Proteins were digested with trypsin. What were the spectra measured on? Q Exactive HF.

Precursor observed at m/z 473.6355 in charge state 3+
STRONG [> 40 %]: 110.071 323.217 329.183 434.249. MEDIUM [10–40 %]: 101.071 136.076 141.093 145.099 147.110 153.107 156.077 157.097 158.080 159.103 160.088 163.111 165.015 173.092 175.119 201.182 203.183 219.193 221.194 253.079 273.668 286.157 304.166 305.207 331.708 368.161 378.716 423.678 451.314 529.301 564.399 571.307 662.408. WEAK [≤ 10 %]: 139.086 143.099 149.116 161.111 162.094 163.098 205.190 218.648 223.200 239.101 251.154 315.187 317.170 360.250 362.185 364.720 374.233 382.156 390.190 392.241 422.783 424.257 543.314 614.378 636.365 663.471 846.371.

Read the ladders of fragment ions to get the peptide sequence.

The precursor at m/z 473.6355, charge 3+, has a neutral mass of 1417.885 Da.

y series, reading in from the C-terminus, initial value water plus a proton (19.018):
y1 451.314: +432.296 = K(+304.21)
y2 564.399: +113.085 = L/I
y3 663.471: +99.072 = V
MH+ minus the last y ion: 755.42 = an unresolved gap

b-ion series, N-terminus onward, starting at 1.007 (a proton):
b1 392.241: +391.234 = S with the terminal +304.21
b2 529.301: +137.060 = H

Given the precursor mass, the b ion at 529.301 and the y ion at 663.471 break bonds that are 227.13 apart: possibly A + R, or L/I + N, or Q + V

Result: (itraq8)-SH{227.13}VLK(itraq8), incomplete where a mass is shown. Mass does not tell L from I, so L stands for either.

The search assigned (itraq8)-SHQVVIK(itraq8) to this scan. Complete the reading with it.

227.13 = QV (calculated 227.127)
Total: 1417.887 Da calculated, 1417.885 Da from the precursor.

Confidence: very strong
What each peak is: 451.314 y1 +K(itraq8) | 564.399 y2 +I | 663.471 y3 +V | 392.241 b1 +(itraq8)-S | 529.301 b2 +H | 329.183 b3(2+) +Q | 378.716 b4(2+) +V | 101.071 Q immonium | 110.071 H immonium